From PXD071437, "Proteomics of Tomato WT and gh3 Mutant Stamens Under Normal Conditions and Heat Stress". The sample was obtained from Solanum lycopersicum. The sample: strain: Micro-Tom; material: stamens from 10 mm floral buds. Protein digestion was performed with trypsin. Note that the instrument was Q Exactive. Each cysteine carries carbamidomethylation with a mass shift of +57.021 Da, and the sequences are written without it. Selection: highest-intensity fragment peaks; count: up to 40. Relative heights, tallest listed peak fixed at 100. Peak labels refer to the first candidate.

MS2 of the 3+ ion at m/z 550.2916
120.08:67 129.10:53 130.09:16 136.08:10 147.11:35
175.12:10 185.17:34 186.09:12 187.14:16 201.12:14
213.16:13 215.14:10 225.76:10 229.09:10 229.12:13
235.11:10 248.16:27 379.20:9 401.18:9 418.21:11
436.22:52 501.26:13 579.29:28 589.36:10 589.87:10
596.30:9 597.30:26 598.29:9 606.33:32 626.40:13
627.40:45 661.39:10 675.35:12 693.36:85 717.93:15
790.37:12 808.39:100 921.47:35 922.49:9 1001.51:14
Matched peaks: 147.11 -> y1 +K; 248.16 -> y2 +T; 379.20 -> y3 +M; 436.22 -> y4 +G; 606.33 -> y6 +GI; 693.36 -> y7 +S; 808.39 -> y8 +D; 921.47 -> y9 +I; 186.09 -> b2 +AN; 401.18 -> b4 +NT; 129.10 -> y1-H2O; 130.09 -> y1-NH3; 418.21 -> y4-H2O; 675.35 -> y7-H2O; 790.37 -> y8-H2O; 597.30 -> b6-H2O; 598.29 -> b6-NH3; 187.14 -> int. TL-CO; 201.12 -> int. ID-CO; 215.14 -> int. TL; 229.09 -> int. NN; 229.12 -> int. ID
Assignment: ANNTLTIIDSGIGMTK
Probability correct: 99%
Explained intensity: 64%
Bond coverage: 10 of 15
Species: Solanum lycopersicum
Order not fixed by the main ion series: A1-N2, N3-T4, L5-I7, G11-I12